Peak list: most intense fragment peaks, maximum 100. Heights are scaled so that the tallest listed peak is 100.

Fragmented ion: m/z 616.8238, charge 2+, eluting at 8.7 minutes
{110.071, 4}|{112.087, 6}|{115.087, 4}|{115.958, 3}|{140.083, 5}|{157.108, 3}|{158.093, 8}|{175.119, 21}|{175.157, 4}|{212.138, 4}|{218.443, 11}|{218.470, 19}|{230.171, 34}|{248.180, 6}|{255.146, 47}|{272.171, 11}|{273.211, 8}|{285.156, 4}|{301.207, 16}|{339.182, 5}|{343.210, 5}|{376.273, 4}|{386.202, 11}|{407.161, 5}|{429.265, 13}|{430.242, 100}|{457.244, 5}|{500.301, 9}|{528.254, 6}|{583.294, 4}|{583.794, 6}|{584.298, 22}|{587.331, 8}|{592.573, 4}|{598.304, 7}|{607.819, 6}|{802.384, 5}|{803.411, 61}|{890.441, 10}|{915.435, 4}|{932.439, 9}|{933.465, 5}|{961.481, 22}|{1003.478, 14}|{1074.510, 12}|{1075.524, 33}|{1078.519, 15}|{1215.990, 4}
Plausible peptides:
1. [TMT6plex]-AQASTDSAPR (confidence 0.99)
Theoretical neutral mass: 1231.6360 Da; Matched intensity: 63%; Cleavages seen: 8 of 9; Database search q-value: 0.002; Protein's organism: Rattus norvegicus
Assignments: 112.087 R-NH3 immonium, 157.108 y1-H2O, 158.093 y1-NH3, 175.119 y1, 230.171 tag ion, 255.146 y2-NH3, 272.171 y2, 273.211 a1, 301.207 b1, 343.210 y3, 429.265 b2, 430.242 y4, 500.301 b3, 587.331 b4, 607.819 precursor-H2O^2, 803.411 b6, 890.441 b7, 932.439 y9, 961.481 b8

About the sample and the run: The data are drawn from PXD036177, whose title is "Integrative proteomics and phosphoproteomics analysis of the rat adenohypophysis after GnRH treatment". Species: Rattus norvegicus. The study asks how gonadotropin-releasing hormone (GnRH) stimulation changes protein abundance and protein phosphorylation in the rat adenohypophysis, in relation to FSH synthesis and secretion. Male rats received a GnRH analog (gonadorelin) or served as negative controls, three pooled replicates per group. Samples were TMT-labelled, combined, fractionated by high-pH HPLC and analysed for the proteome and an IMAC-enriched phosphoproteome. Experimental condition: material: adenohypophysis; multiplexed conditions: negative control and GnRH (gonadorelin) treated. The proteins underwent trypsin digestion. Instrument used: Q Exactive HF. Fragmentation used: HCD.